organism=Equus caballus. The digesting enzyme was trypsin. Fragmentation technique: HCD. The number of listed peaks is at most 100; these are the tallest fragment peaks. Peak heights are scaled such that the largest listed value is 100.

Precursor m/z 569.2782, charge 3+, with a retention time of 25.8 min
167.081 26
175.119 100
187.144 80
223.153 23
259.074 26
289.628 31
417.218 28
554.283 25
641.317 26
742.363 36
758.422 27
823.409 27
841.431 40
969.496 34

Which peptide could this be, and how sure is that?
QM[Oxidation]NPHIQVTSHQNR
Reliability: very high, 99%
Lower-ranked matches: none

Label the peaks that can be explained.
175.119 (y1) | 259.074 (b2-17) | 417.218 (y3) | 554.283 (y4) | 641.317 (y5) | 742.363 (y6) | 823.409 (y7-18) | 841.431 (y7) | 969.496 (y8)

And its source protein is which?
Ubiquitin-like modifier-activating enzyme 1 (UBA1, A0A9L0SGW6), residues 498 to 511.